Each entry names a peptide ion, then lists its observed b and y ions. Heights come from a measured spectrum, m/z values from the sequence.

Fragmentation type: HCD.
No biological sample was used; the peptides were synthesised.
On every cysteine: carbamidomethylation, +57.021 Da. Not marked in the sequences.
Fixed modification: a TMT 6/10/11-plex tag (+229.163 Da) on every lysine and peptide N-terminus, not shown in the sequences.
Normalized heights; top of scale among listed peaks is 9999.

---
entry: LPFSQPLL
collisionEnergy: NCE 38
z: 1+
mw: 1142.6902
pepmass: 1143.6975
mz: [245.186, 342.239, 343.254, 440.307, 587.375, 674.407, 801.451, 802.466]
intensity: [700, 1600, 9999, 900, 1100, 1400, 100, 900]
ann: ["y2", "y3", "b1", "b2", "b3", "b4", "y7", "b5"]

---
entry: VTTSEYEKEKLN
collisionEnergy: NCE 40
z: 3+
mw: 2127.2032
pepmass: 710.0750
mz: [133.061, 329.239, 430.286, 531.334, 545.355, 603.403, 618.366, 691.408, 698.890, 732.445, 747.409, 755.930, 763.411, 849.969, 900.493, 910.472, 942.040, 1039.515]
intensity: [1600, 9999, 3899, 1999, 1700, 2600, 1899, 1800, 1500, 2099, 4199, 700, 2600, 1600, 1999, 1700, 1300, 1600]
ann: ["y1", "b1", "b2", "b3", "y5++", "y3", "b4", "y7++", "b8++", "y4", "b5", "y8++", "b9++", "y10++", "y11++", "b6", "b10++", "b7"]

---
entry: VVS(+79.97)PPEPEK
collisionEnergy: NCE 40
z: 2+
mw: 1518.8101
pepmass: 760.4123
mz: [329.239, 376.276, 428.307, 463.263, 505.318, 602.371, 731.414, 828.466, 925.519]
intensity: [8300, 5097, 3300, 600, 500, 9999, 700, 3200, 4099]
ann: ["b1", "y1", "b2", "y6++", "y2", "y3", "y4", "y5", "y6"]

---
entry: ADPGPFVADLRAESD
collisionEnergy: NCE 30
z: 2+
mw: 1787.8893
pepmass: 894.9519
mz: [301.207, 416.234, 570.308, 684.877, 690.342, 784.917, 805.369, 814.430, 828.433, 876.406, 913.498, 984.535, 1099.562, 1219.595, 1373.670]
intensity: [800, 9999, 300, 300, 3999, 300, 100, 300, 300, 200, 300, 100, 1600, 100, 2900]
ann: ["b1", "b2", "b4", "b11++", "y6", "b13++", "y7", "b6", "b14++", "y8", "b7", "b8", "b9", "y11", "y13"]

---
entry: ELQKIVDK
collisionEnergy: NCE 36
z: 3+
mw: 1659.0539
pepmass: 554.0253
mz: [359.213, 376.276, 472.297, 479.310, 491.303, 530.860, 535.852, 585.387, 590.371, 594.889, 600.355, 642.900, 651.431, 703.455, 957.613, 1060.713, 1070.697, 1169.766, 1284.793]
intensity: [3899, 9999, 1800, 4699, 3100, 2300, 4699, 3300, 4099, 2300, 1700, 9799, 5297, 2500, 200, 300, 200, 100, 200]
ann: ["b1", "y1", "b2", "b4++", "y2", "y5++", "b5++", "b6++", "y3", "y6++", "b3", "b7++", "y7++", "y4", "b4", "y5", "b5", "b6", "b7"]

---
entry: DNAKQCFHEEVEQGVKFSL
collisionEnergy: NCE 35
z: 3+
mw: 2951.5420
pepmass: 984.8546
mz: [110.071, 132.102, 345.197, 444.271, 459.240, 508.300, 530.277, 588.316, 661.850, 723.460, 730.379, 794.901, 822.529, 859.422, 879.550, 887.535, 908.956, 973.478, 1007.609, 1015.594, 1037.507, 1136.651, 1235.720, 1364.762, 1493.805]
intensity: [3513, 405, 8378, 1081, 2568, 2837, 1351, 7162, 6078, 5673, 9999, 9189, 1487, 9457, 5136, 1351, 2702, 3784, 2973, 1216, 1081, 3784, 2297, 1487, 1756]
ann: ["immonium H", "y1", "b1", "b4++", "b2", "b5++", "b3", "b6++", "b7++", "y4", "b8++", "b9++", "y5", "b10++", "y6", "b4", "b11++", "b12++", "y7", "b5", "b13++", "y8", "y9", "y10", "y11"]

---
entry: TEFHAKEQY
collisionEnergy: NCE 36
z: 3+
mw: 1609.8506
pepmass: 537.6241
mz: [182.081, 310.140, 331.218, 372.698, 408.216, 434.242, 460.260, 502.772, 576.306, 586.845, 607.329, 651.366, 715.396, 744.388, 796.440, 815.425, 867.477, 1004.536, 1151.605]
intensity: [500, 100, 300, 4199, 1100, 200, 5400, 600, 300, 1500, 9999, 1400, 400, 1100, 2400, 500, 3501, 300, 100]
ann: ["y1", "y2", "b1", "b4++", "b5++", "y5++", "b2", "y6++", "y7++", "b6++", "b3", "b7++", "b8++", "b4", "y4", "b5", "y5", "y6", "y7"]

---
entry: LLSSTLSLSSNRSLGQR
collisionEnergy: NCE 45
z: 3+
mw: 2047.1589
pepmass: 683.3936
mz: [175.119, 303.178, 343.254, 358.712, 360.199, 456.338, 473.283, 543.370, 560.315, 602.823, 630.402, 716.416, 731.450, 753.405, 788.449, 796.921, 844.534, 844.991, 853.463, 931.566, 937.531, 1117.607, 1418.771]
intensity: [9999, 800, 8197, 200, 1600, 3701, 800, 3899, 2700, 300, 3999, 300, 5000, 600, 600, 900, 1200, 300, 700, 1500, 600, 300, 500]
ann: ["y1", "y2", "b1", "y6++", "y3", "b2", "y4", "b3", "y5", "y11++", "b4", "y6", "b5", "y14++", "b13++", "y15++", "b6", "b14++", "y16++", "b7", "b16++", "y10", "y13"]

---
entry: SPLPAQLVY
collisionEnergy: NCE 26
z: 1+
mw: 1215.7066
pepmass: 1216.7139
mz: [317.202, 527.339, 624.392, 690.382, 695.429, 803.466, 823.488, 900.519, 936.572, 1035.640]
intensity: [1200, 7201, 200, 2500, 2099, 100, 4499, 4099, 6801, 9999]
ann: ["b1", "b3", "b4", "y6", "b5", "y7", "b6", "y8", "b7", "b8"]

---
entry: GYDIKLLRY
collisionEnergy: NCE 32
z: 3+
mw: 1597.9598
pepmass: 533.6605
mz: [182.081, 338.182, 450.255, 451.266, 517.850, 564.350, 565.282, 574.858, 575.363, 631.400, 656.895]
intensity: [312, 156, 156, 156, 9999, 156, 5781, 3437, 2187, 2344, 312]
ann: ["y1", "y2", "b2", "y3", "y6++", "y4", "b3", "b6++", "y7++", "b7++", "y8++"]

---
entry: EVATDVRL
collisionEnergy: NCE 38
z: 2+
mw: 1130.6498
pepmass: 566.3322
mz: [132.102, 288.203, 359.213, 387.271, 458.281, 500.785, 529.318, 630.366, 674.383, 745.393, 773.452, 844.461]
intensity: [200, 300, 1999, 9999, 1100, 400, 1100, 700, 400, 8700, 400, 400]
ann: ["y1", "y2", "b1", "y3", "b2", "b7++", "b3", "b4", "y6", "b5", "y7", "b6"]

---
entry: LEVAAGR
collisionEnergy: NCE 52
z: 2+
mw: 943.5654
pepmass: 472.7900
mz: [175.119, 232.140, 303.178, 343.254, 374.215, 472.297, 473.283, 571.365, 602.326, 642.402, 713.440]
intensity: [5698, 1200, 800, 2900, 1000, 9999, 2800, 3501, 600, 1300, 100]
ann: ["y1", "y2", "y3", "b1", "y4", "b2", "y5", "b3", "y6", "b4", "b5"]

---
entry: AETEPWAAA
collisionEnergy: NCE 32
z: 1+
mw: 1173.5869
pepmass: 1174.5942
mz: [301.207, 430.250, 515.261, 531.298, 660.340, 757.393, 943.472, 1014.509]
intensity: [1999, 4099, 800, 3401, 9999, 1200, 1100, 500]
ann: ["b1", "b2", "y5", "b3", "b4", "b5", "b6", "b7"]

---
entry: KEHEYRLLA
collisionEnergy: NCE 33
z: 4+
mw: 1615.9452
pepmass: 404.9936
mz: [203.139, 285.181, 294.218, 328.196, 358.739, 382.550, 427.268, 434.584, 451.248, 472.278, 491.790, 509.973, 573.321, 635.388, 716.471, 764.430]
intensity: [300, 1500, 800, 1000, 9301, 200, 6201, 9999, 200, 1200, 1899, 1000, 700, 3100, 100, 2099]
ann: ["y2", "b3+++", "b1++", "b4+++", "b2++", "b5+++", "b3++", "b6+++", "y7++", "b7+++", "b4++", "b8+++", "b5++", "y5", "b2", "y6"]